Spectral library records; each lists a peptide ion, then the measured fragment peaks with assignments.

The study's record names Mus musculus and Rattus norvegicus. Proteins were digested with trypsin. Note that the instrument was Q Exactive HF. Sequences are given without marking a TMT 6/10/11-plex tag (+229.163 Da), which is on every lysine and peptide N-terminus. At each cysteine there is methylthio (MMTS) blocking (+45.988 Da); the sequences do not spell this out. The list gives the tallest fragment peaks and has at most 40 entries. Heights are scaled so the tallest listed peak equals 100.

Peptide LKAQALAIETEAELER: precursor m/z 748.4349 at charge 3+
230.169:100% tag ion
542.364:31% b6++
175.118:30% y1
376.273:29%
136.075:28%
577.884:27% b7++
450.305:26% b4++
485.823:25% b5++
728.078:23%
1043.587:22%
628.339:18%
591.367:14%
201.122:14%
727.747:14%
662.404:13%
847.411:13% y7
927.533:12%
761.474:12%
634.424:12% b8++
120.080:12%
621.306:11%
685.402:11%
1160.569:11% y10
698.946:11% b9++
155.081:11%
1089.538:11% y9
742.764:11% precursor-NH3+++
976.448:10% y8
231.096:9% int(ET)
490.320:9%
343.253:9% b1
505.314:9%
617.322:8% y5
436.308:8%
377.237:8%
188.159:8%
417.243:8% y3
215.137:8%
158.091:8% y1-NH3
350.758:8% b2++
P(correct): 99%

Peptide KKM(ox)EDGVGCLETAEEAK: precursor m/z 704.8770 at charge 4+
447.310:100% y2
230.169:82% tag ion
376.273:80% y1
675.356:61%
576.352:60% y3
675.022:39%
647.344:37% b11+++
636.397:35%
776.431:29% y5
971.009:28% b11++ isotope
566.633:24% b9+++
668.395:20% b5++
970.513:19% b11++
424.600:19%
604.330:17% b10+++
877.475:17% y6
173.091:17% int(TA)
938.512:15%
687.384:14% y4-H2O
742.951:14%
681.026:14% b12+++
777.452:13%
777.963:13%
1021.036:12% b12++
664.908:12%
1012.529:12% b12-NH3++
516.970:12% b8+++
873.993:12%
700.445:11%
906.492:11%
145.096:11% int(TA-CO)
558.341:11% y3-H2O
445.933:11% b5+++
989.037:10%
213.086:10%
666.688:10%
698.702:10%
458.847:9%
809.966:9%
849.448:9% b9++
P(correct): 99%

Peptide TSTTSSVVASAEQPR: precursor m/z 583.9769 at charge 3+
758.376:100% y7
687.338:79% y6
776.395:72% b6-H2O
794.405:56% b6
893.472:52% b7
857.442:38% y8
255.144:34% y2-NH3
230.169:33% tag ion
689.364:31% b5-H2O
519.294:28% b3
379.695:25% y7++
600.307:25% y5
620.340:25% b4
529.270:23% y4
707.371:23% b5
272.170:20% y2
200.138:19%
438.234:17%
175.118:16% y1
501.284:16% b3-H2O
418.248:16% b2
331.215:15% b1
301.669:15%
628.348:14%
766.410:14% a6
662.626:14%
388.701:13%
923.366:13%
551.319:12%
400.229:12% y3
875.462:12% b7-H2O
212.102:12%
159.075:12% int(AS)
687.143:11%
940.392:10%
679.378:10% a5
639.375:9%
812.334:9%
992.539:9% b8
147.112:6%
P(correct): 99%

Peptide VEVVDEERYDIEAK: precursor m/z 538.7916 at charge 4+
732.360:100% b10++
376.273:87% y1
230.169:83% tag ion
458.278:75% b2
447.310:74% y2
557.346:54% b3
748.871:28% y10++
491.300:25%
329.236:23% b1
788.902:21% b11++
576.352:18% y3
621.341:17%
136.075:16% immonium Y
301.242:15% a1
430.284:15% a2
771.440:14% b5
529.351:12% a3
853.422:11% b12++
808.305:11%
604.383:10%
393.231:10%
879.424:9%
691.358:9% y9++
564.238:8% int(ERYD)
241.080:8%
626.835:8% y8++
739.864:8% y10-H2O++
245.075:7% int(DE)
656.413:7% b4
693.281:7%
155.081:6%
506.314:6%
365.236:6%
188.159:6%
251.112:6%
217.080:6% int(DE-CO)
183.076:5%
1008.467:5%
269.123:5%
215.101:5% int(VD)
P(correct): 99%